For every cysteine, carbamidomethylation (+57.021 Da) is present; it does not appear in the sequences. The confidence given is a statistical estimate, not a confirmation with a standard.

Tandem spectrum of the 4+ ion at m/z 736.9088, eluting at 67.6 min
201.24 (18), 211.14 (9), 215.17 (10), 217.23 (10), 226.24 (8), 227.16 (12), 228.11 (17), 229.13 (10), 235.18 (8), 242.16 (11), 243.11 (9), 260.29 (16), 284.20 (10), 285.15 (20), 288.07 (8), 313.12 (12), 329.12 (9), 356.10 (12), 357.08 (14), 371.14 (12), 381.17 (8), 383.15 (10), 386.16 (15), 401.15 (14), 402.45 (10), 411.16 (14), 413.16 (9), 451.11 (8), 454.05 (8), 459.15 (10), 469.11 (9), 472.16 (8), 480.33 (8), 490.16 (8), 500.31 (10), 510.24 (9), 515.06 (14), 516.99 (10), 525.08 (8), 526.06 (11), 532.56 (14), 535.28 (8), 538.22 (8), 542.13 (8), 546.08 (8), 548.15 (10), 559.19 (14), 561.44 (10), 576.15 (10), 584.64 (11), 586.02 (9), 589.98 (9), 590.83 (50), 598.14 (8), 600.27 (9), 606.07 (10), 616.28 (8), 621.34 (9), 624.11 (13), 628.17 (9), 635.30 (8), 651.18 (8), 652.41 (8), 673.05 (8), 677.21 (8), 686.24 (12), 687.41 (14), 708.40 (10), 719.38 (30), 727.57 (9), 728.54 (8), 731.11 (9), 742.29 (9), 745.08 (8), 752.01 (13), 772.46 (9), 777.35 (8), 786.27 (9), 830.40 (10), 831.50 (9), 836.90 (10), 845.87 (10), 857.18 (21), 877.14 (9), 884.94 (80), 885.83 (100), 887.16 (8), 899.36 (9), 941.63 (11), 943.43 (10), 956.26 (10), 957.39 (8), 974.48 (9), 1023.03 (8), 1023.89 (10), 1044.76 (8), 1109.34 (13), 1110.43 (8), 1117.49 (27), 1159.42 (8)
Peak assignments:
288.07,y2
401.15,y3
500.31,y4
686.24,y6
884.94,y16 2+
590.83,y16 3+
941.63,y17 2+
1023.03,y18 2+
1109.34,y20 2+
215.17,b2
329.12,b3
386.16,b4
899.36,b9
628.17,b6 or y17 3+
Peptide: LTNGIEVTAYIPGIGHNLQEHSVVLIR selected as M+1
Probability: 55%
Next best: LTNGIEVTAYIPGIGHN[Deamidated]LQEHSVVLIR - 20%; LTNGIEVTAYIPGIGHNLQ[Deamidated]EHSVVLIR - 15%; none of these - 10%

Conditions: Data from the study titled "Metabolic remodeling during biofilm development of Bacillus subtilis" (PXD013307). Species: Bacillus subtilis subsp. subtilis NCIB 3610 = ATCC 6051 = DSM 10. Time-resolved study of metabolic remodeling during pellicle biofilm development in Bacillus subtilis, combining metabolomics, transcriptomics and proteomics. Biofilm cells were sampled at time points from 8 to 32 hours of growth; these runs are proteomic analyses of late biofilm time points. The sample: strain: NCIB 3610; material: pellicle biofilm cells; time: 28 h. Proteins were proteolysed with trypsin. Frag. method: HCD. Low-resolution MS/MS; allow 0.5 m/z on fragment masses.